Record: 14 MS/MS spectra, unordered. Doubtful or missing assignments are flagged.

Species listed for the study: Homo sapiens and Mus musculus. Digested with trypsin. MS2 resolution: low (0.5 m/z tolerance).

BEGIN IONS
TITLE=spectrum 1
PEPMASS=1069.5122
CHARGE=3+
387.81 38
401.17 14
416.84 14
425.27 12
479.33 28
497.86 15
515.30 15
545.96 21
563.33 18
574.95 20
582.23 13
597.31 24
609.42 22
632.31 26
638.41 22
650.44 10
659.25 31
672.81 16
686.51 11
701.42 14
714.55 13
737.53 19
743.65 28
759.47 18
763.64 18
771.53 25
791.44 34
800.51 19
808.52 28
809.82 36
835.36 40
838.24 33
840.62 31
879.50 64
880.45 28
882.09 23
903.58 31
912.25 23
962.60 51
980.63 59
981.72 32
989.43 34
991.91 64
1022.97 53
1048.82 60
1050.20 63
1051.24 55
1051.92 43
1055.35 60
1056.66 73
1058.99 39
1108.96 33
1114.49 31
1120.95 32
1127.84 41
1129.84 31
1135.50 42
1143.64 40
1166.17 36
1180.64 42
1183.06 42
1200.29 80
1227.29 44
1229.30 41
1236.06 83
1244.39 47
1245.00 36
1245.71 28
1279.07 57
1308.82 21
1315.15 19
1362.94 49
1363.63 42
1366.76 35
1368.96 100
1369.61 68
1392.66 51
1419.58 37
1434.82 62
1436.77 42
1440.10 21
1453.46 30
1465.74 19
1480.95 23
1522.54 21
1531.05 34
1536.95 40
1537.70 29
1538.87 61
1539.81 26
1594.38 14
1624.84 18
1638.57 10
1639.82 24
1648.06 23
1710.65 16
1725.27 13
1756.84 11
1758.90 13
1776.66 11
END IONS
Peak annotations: -
Leading candidate: none found

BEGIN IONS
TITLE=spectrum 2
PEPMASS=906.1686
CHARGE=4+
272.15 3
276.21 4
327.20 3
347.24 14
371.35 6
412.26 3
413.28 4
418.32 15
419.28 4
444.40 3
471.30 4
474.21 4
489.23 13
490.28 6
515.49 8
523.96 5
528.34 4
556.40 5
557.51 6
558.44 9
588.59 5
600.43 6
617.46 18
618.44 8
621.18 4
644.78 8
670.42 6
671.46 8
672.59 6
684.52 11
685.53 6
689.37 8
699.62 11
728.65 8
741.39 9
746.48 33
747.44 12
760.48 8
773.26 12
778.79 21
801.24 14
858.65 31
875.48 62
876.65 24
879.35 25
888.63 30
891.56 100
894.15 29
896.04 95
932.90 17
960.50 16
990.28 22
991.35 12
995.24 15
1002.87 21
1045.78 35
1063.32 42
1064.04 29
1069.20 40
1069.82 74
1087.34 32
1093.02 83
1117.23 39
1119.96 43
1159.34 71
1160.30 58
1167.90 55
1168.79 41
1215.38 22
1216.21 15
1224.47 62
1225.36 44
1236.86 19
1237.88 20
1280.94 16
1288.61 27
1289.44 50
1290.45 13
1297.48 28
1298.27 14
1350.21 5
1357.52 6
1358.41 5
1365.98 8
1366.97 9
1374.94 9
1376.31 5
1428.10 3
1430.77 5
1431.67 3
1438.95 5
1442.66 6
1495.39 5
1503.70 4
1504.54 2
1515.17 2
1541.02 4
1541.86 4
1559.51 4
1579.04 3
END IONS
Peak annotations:
- 276.21: y2
- 347.24: y3
- 418.32: y4
- 419.28: y4 13C
- 471.30: y5-H2O
- 489.23: y5
- 523.96: y9++
- 600.43: y6-NH3
- 617.46: y6
- 618.44: y6 13C
- 699.62: b11++
- 746.48: y7
- 747.44: y7 13C
- 760.48: b6-H2O
- 875.48: y8
- 876.65: y8 13C
- 932.90: b14++
- 990.28: b15++
- 1002.87: b23+++
- 1069.20: b25+++
- 1167.90: b18++
- 1215.38: b19-H2O++
- 1224.47: b19++
- 1288.61: y11 or b20++
- 1357.52: y22++
- 1438.95: b22++
Leading candidate: EHPWEVMPDLYFYRDPEEIEK[+43.0058]EEQAAAEK (confidence 90%)
Chemical formula: C162H233N39O54S
Precursor mass error: +1.3 ppm
Matched intensity: 27%
Order taken from the database: E1-M7, P8-Y11, F12-R14, P16-E18, E28-K29

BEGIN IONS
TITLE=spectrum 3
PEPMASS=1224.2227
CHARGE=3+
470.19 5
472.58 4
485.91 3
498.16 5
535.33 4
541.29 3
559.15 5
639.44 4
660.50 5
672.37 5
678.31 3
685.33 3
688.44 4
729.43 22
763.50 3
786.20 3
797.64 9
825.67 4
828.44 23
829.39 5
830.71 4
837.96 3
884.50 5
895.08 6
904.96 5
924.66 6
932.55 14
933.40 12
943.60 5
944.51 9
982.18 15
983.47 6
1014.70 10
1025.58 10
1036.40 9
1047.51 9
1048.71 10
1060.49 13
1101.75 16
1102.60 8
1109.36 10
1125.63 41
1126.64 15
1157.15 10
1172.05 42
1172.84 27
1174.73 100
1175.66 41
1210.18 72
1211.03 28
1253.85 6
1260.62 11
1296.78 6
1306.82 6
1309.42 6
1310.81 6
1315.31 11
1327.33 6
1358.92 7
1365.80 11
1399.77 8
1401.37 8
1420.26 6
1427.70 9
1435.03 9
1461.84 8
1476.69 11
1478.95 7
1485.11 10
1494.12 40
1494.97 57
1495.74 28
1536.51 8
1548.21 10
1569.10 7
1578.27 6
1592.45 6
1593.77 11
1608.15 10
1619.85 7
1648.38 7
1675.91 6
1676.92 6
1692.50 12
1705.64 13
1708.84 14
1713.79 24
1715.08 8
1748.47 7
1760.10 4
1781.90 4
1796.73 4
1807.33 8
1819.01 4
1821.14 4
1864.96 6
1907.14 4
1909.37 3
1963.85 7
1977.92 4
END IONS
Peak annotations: -
Leading candidate: unassigned

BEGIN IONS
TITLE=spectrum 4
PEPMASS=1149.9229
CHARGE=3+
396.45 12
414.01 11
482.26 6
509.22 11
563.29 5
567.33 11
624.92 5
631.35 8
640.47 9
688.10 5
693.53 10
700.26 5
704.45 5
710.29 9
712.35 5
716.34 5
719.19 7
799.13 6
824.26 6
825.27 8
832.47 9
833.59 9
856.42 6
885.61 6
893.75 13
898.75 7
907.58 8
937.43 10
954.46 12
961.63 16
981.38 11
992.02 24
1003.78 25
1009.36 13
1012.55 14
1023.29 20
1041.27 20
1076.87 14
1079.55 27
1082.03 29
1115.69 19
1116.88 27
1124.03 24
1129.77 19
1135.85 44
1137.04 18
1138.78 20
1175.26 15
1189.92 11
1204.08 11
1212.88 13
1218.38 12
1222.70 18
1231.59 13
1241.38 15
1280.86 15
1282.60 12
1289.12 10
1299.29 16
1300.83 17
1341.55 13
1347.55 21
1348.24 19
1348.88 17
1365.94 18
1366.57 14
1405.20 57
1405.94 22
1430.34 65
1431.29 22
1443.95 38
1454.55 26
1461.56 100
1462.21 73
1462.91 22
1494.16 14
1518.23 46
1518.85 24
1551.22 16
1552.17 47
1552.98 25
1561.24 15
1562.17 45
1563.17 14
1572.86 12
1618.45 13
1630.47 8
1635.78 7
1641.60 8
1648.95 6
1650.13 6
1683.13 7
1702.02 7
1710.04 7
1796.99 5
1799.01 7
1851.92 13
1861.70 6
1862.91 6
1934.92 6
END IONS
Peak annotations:
- 509.22: b5-H2O
- 640.47: b6
- 704.45: y6
- 799.13: b14++
- 832.47: y7
- 856.42: a8
- 961.63: y8
- 1003.78: y18++
- 1012.55: y26+++
- 1082.03: y19++
- 1116.88: y29+++
- 1218.38: y21++
- 1282.60: y22++
- 1347.55: y23++
- 1461.56: y25++
- 1494.16: b26++
- 1518.23: y26++
- 1551.22: b27++
- 1561.24: y27++
- 1796.99: b16
- 1851.92: y16
Leading candidate: [+43.0058]-GIISILDEEC[+57.0215]LRPGEATDLTFLEKLEDTVK (confidence 65%) / other (confidence 35%)

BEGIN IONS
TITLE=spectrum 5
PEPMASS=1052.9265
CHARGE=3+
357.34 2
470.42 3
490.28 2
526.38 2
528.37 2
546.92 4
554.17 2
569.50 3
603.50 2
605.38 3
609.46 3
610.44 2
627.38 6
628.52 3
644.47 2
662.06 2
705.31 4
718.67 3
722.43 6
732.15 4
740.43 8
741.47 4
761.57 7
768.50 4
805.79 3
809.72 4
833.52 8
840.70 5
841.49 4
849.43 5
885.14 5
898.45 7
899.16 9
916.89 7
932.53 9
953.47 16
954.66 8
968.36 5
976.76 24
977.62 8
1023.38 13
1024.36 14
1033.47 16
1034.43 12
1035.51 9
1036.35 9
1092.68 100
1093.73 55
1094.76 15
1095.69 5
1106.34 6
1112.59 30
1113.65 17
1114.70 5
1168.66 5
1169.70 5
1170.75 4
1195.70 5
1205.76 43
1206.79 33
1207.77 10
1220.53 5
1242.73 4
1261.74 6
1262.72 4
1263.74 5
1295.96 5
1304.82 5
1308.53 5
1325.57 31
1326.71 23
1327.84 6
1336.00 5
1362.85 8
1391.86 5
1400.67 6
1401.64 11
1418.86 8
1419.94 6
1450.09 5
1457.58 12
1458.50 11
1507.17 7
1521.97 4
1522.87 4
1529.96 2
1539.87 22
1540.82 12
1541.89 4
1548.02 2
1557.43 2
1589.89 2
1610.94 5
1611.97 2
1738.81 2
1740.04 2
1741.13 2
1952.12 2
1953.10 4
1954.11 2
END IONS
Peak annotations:
- 357.34: y3
- 470.42: y4
- 546.92: y10++
- 569.50: y5
- 603.50: y11++
- 740.43: b6-H2O
- 741.47: b6-H2O 13C
- 768.50: y7
- 809.72: y16++
- 898.45: b17++
- 976.76: b19++
- 1023.38: y21++
- 1024.36: b20-H2O++ or b20-NH3++
- 1033.47: b20++
- 1092.68: y10
- 1093.73: y10 13C
- 1112.59: b9
- 1113.65: b9 13C
- 1169.70: b10
- 1170.75: b10 13C
- 1205.76: y11
- 1206.79: y11 13C
- 1304.82: y12
- 1325.57: b12
- 1326.71: b12 13C
- 1418.86: y14
- 1419.94: y14 13C
- 1457.58: b28++
- 1522.87: b14-NH3
- 1539.87: b14
- 1540.82: b14 13C
- 1610.94: b15
- 1611.97: b15 13C
- 1738.81: b16
- 1952.12: b19
Leading candidate: [+43.0058]-NDEELNKLLGGVTIAQGGVLPNIQAVLLPK (confidence 50%) / other (confidence 50%)

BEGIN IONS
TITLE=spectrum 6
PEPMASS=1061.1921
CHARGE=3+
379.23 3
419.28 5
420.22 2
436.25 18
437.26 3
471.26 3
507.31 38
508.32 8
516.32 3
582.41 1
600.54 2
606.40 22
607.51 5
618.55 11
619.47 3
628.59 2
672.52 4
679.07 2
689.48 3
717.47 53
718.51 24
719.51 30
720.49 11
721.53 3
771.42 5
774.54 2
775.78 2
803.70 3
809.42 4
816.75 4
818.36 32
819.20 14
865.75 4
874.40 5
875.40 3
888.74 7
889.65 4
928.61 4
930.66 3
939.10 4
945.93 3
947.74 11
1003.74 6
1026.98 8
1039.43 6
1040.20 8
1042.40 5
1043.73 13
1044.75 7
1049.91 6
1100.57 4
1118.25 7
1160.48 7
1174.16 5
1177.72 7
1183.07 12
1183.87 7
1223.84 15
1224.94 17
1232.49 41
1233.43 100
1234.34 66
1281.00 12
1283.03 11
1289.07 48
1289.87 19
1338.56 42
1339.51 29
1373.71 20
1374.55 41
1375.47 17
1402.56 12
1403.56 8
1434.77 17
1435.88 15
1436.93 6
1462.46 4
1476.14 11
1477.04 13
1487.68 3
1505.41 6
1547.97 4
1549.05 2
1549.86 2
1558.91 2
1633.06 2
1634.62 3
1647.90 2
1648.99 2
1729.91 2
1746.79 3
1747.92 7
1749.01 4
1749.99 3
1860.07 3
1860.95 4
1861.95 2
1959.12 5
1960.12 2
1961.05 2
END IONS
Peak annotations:
- 379.23: y3
- 419.28: y4-NH3
- 420.22: y4-NH3 13C
- 436.25: y4
- 437.26: y4 13C
- 471.26: b4
- 507.31: y5
- 508.32: y5 13C
- 606.40: y6
- 607.51: y6 13C
- 618.55: b5
- 619.47: b5 13C
- 689.48: a6
- 717.47: b6
- 718.51: b6 13C
- 719.51: y7
- 720.49: y7 13C
- 774.54: y14++
- 818.36: b14++ or y8
- 874.40: b15++
- 928.61: b8
- 939.10: b16++
- 947.74: y9
- 1003.74: b17++
- 1043.73: b9
- 1044.75: b9 13C
- 1100.57: b10
- 1118.25: b19++
- 1232.49: b21++
- 1233.43: y22++
- 1283.03: y23++
- 1289.07: b22++
- 1338.56: b23++
- 1373.71: b12 or b24++
- 1402.56: b25++
- 1434.77: y13
- 1435.88: y13 13C
- 1476.14: b26++
- 1487.68: b13
- 1729.91: b15-H2O
- 1747.92: b15
- 1749.01: b15 13C
Leading candidate: [+57.0215]-KITAFVPNDGC[+57.0215]LNFIEENDEVLVAGFGR (confidence 65%) / other (confidence 35%)

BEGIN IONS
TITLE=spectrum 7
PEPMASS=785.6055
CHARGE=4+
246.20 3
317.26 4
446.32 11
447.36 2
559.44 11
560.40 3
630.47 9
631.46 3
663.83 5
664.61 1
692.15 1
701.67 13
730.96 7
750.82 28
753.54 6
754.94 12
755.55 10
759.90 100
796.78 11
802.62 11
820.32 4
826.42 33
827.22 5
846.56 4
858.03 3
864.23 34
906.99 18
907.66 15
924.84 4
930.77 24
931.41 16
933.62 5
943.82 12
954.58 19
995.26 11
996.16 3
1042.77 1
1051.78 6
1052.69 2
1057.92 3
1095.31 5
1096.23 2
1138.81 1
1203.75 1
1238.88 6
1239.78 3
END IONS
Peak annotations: -
Leading candidate: none found

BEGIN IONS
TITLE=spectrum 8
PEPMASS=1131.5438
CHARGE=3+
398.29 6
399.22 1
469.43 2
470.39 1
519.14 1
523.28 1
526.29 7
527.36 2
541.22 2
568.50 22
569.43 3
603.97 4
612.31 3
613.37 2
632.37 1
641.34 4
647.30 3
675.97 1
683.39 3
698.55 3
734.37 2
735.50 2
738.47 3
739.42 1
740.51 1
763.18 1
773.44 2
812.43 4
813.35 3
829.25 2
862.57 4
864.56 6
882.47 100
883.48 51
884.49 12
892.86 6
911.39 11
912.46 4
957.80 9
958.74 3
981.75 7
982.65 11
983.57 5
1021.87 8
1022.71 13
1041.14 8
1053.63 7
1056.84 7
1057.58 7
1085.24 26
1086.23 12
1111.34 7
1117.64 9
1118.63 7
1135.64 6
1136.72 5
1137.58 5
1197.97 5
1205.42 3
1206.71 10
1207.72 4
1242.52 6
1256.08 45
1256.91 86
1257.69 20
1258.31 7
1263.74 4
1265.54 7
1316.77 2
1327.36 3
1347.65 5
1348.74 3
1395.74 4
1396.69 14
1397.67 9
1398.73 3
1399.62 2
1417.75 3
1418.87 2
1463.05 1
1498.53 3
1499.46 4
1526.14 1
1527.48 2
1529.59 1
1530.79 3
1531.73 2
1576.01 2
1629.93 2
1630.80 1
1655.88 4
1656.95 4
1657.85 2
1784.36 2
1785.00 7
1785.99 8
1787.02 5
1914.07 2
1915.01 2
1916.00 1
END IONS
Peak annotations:
- 398.29: y4
- 399.22: y4 13C
- 469.43: y5
- 526.29: y6
- 527.36: y6 13C
- 957.80: b19++
- 1022.71: b20++
- 1117.64: y13-NH3
- 1118.63: y13-NH3 13C
- 1256.91: b26++
- 1656.95: b17
- 1657.85: b17 13C
Leading candidate: [+43.0058]-AAGVEAAAEVAATEIKMEEESGAPGVPSGNGAPGPK (confidence 85%) / other (confidence 15%)
Chemical formula: C142H230N40O54S
Precursor mass error: -3.1 ppm
Matched intensity: 20%
Source protein: Heterogeneous nuclear ribonucleoprotein M (HNRNPM, P52272)
Order taken from the database: A1-M17, S21-V26, P27-N30, P33-K36

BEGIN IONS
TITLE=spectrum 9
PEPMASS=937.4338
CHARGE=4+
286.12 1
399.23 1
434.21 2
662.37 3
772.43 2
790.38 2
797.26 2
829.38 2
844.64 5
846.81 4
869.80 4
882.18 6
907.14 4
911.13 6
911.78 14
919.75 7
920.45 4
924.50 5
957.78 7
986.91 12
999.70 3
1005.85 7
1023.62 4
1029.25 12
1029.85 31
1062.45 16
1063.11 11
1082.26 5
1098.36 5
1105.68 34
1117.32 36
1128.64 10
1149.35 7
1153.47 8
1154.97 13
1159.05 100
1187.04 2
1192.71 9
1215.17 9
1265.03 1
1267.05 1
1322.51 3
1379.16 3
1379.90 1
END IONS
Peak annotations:
- 286.12: b2
- 399.23: b3
- 434.21: y4
- 662.37: y6
- 772.43: y8-H2O
- 790.38: y8
- 907.14: y17++
- 924.50: b9-H2O
- 986.91: b27+++
- 1029.25: b29+++
- 1062.45: b30+++
- 1105.68: b31+++
- 1117.32: y32+++
- 1154.97: y33+++
- 1192.71: y34+++
- 1322.51: b24++
Leading candidate: [+43.0058]-EILGTAQSVGC[+57.0215]NVDGRHPHDIIDDINSGAVEC[+57.0215]PAS (confidence 35%) / other (confidence 65%)

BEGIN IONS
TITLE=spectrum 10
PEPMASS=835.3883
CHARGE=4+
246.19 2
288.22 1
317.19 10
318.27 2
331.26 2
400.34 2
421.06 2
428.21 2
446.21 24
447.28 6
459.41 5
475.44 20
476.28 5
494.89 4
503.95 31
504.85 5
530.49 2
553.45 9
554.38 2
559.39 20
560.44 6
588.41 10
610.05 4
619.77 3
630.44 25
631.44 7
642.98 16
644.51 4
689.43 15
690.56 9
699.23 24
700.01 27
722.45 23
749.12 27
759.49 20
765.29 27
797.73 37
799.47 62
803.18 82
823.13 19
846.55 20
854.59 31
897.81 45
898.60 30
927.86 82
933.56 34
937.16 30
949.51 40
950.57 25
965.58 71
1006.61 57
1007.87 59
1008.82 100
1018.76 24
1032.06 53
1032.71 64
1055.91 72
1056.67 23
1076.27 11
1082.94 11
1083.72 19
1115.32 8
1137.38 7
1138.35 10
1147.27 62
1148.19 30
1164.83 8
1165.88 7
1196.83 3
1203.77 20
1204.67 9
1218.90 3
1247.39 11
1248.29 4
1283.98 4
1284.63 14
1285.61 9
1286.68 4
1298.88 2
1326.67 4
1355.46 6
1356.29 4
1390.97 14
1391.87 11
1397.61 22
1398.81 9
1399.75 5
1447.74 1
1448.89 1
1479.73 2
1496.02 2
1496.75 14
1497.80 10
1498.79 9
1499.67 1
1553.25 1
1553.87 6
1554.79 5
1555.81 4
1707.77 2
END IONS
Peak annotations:
- 246.19: y2
- 317.19: y3
- 446.21: y4
- 447.28: y4 13C
- 559.39: y5
- 560.44: y5 13C
- 630.44: y6
- 631.44: y6 13C
- 722.45: b18+++
- 759.49: y7
- 765.29: b19+++
- 803.18: b20+++
- 846.55: y8
- 927.86: y16++
- 933.56: y9
- 937.16: b16++
- 965.58: b25+++
- 1018.76: b17++
- 1032.06: b27+++
- 1055.91: b28+++
- 1082.94: b18++
- 1147.27: b19++
- 1203.77: b20++
- 1247.39: b21++
- 1355.46: b23++
- 1390.97: b24++
- 1553.87: b14-H2O
- 1554.79: b14-H2O 13C
Leading candidate: AKVDEFPLC[+57.0215]GHMVSDE[+57.0215]YEQLSSEALEAAR (confidence 30%) / AKVDEFPLC[+57.0215]GHMVSD[+57.0215]EYEQLSSEALEAAR (confidence 30%) / AKVDEFPLC[+57.0215]GHM[+57.0215]VSDEYEQLSSEALEAAR (confidence 5%) / other (confidence 35%)
The site of the modification is ambiguous.

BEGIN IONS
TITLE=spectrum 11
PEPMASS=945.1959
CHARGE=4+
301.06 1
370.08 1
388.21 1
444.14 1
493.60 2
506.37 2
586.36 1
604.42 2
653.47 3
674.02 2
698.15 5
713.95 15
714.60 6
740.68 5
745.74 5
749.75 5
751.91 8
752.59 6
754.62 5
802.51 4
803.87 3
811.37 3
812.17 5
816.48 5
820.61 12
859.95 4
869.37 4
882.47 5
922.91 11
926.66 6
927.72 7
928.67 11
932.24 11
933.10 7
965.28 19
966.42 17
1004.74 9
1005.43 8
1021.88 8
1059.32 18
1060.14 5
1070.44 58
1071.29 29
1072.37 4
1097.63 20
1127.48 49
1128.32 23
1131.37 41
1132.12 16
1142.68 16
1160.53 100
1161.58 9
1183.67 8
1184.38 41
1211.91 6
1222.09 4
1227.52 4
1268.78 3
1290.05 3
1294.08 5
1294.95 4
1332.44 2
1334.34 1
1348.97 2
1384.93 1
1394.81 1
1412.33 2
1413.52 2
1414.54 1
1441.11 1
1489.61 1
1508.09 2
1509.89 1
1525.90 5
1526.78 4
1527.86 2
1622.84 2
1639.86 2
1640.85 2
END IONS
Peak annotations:
- 506.37: y4
- 653.47: y5
- 713.95: y19+++
- 751.91: y20+++
- 820.61: b15++
- 928.67: y25+++
- 965.28: y17++
- 1004.74: y27+++
- 1021.88: y18++
- 1059.32: y28+++
- 1070.44: y19++
- 1127.48: y20++
- 1131.37: y30+++
- 1183.67: y21++ or y32+++
- 1222.09: y33+++
- 1268.78: y11
Leading candidate: NN[+0.9840]ASTDYDLSDKSINPLGGFVHYGEVTNDFVM[+15.9949]LK (confidence 50%) / N[+0.9840]NASTDYDLSDKSINPLGGFVHYGEVTNDFVM[+15.9949]LK (confidence 45%)
The site of the modification is ambiguous.
Source protein: Large ribosomal subunit protein uL3 (RPL3, P39023)

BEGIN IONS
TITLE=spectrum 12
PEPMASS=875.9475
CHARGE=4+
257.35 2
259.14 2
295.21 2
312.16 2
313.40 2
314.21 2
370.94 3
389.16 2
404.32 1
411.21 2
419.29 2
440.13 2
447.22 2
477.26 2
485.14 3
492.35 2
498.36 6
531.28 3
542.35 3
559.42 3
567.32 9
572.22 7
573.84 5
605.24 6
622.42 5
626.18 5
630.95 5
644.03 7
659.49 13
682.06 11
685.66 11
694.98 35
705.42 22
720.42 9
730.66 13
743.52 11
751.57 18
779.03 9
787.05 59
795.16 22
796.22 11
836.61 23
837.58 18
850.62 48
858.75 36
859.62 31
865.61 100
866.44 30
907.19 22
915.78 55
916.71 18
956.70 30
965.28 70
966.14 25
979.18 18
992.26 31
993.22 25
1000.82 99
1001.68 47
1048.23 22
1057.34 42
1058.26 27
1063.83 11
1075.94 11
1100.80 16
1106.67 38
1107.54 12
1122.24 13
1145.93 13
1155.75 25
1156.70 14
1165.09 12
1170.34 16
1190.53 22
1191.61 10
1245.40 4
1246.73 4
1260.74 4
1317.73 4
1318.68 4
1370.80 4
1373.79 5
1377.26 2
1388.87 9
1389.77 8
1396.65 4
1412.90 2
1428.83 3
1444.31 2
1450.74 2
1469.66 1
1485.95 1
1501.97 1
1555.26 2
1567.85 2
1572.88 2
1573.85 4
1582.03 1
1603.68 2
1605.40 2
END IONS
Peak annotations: -
Leading candidate: unassigned

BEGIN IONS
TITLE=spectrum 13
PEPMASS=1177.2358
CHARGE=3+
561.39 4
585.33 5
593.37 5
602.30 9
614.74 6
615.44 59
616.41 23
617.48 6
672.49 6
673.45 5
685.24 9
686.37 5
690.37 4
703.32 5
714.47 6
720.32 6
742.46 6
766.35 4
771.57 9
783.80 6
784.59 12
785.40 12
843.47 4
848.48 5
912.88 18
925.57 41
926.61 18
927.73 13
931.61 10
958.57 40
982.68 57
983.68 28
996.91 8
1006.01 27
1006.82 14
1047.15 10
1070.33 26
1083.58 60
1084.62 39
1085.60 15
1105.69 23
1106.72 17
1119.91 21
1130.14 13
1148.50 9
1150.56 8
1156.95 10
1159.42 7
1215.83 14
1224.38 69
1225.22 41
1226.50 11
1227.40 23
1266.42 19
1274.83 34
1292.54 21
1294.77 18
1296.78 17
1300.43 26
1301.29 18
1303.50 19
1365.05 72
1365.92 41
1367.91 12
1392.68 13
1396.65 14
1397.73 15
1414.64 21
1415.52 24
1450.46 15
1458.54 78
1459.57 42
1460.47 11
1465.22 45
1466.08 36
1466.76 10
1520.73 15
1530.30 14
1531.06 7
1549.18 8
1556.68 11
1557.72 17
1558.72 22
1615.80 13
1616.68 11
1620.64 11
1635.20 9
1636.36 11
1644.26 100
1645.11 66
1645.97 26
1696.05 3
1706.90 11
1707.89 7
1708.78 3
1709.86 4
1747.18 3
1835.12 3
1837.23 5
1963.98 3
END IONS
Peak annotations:
- 602.30: b6
- 615.44: y6
- 616.41: y6 13C
- 685.24: b7-H2O
- 686.37: b7-H2O 13C
- 703.32: b7
- 714.47: y7
- 771.57: y8
- 784.59: y17++ or b8-H2O
- 848.48: y19++
- 912.88: y20++
- 925.57: y10
- 926.61: y10 13C
- 931.61: b9
- 982.68: y11
- 983.68: y11 13C
- 1006.01: y22++
- 1070.33: y23++
- 1083.58: y12
- 1084.62: y12 13C
- 1119.91: y24++
- 1224.38: b24++
- 1226.50: y26++
- 1274.83: b25++
- 1292.54: b12
- 1296.78: y14
- 1300.43: y27++
- 1303.50: b26++
- 1365.05: y28++
- 1367.91: y15
- 1414.64: y29++
- 1458.54: b30++
- 1465.22: y30++
- 1520.73: b14
- 1556.68: b32++
- 1557.72: y32++
- 1620.64: b33++
- 1644.26: y34++
- 1696.05: y19
- 1706.90: b16
- 1707.89: b16 13C
- 1835.12: b17
Leading candidate: [+57.0215]-SVGDGETVEFDVVEGEKGAEAANVTGPGGVPVQGSK (confidence 45%) / SVGD[+57.0215]GETVEFDVVEGEKGAEAANVTGPGGVPVQGSK (confidence 10%) / SVGDGE[+57.0215]TVEFDVVEGEKGAEAANVTGPGGVPVQGSK (confidence 10%) / other (confidence 35%)
The site of the modification is ambiguous.

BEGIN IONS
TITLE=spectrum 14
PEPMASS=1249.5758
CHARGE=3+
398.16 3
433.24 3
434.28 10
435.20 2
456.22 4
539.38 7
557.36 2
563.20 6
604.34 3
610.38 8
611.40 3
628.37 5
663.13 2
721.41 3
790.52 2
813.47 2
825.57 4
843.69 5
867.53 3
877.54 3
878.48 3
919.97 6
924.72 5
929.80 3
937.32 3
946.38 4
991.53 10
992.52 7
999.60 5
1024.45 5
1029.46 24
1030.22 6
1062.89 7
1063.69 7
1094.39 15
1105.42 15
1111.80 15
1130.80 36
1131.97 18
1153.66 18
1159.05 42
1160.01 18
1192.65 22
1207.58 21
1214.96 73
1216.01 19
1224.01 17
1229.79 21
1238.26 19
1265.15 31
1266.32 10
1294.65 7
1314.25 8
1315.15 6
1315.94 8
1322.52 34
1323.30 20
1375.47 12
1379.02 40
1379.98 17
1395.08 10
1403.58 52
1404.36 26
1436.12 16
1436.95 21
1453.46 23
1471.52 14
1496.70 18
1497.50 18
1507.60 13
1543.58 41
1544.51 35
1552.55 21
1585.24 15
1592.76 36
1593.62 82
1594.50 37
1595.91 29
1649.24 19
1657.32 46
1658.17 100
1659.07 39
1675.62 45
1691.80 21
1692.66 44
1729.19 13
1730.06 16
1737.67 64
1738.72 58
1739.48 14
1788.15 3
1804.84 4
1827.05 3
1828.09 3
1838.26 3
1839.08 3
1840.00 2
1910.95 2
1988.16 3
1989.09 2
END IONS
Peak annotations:
- 456.22: b4
- 557.36: b5
- 563.20: y5
- 628.37: b6
- 946.38: y18-H2O++
- 1094.39: b20++
- 1105.42: b31+++
- 1130.80: y21++
- 1207.58: b22++
- 1294.65: y24++
- 1322.52: b24++
- 1379.02: b25++
- 1403.58: y26++
- 1436.12: b26++
- 1507.60: b28++
- 1543.58: b29++ or y15-NH3
- 1592.76: b30++
- 1595.91: y30++
- 1657.32: b31++
- 1675.62: y16
- 1737.67: b32++
Leading candidate: [+43.0058]-EILGTAQSVGC[+57.0215]NVDGRHPHDIIDDINSGAVEC[+57.0215]PAS (confidence 85%) / other (confidence 15%)
Chemical formula: C153H244N48O58S2
Precursor mass error: -0.1 ppm
Matched intensity: 30%
Order taken from the database: E1-G4, Q7-V9, G10-C11, N12-D14, G15-H19, S27-G28, A29-V30, P33-S35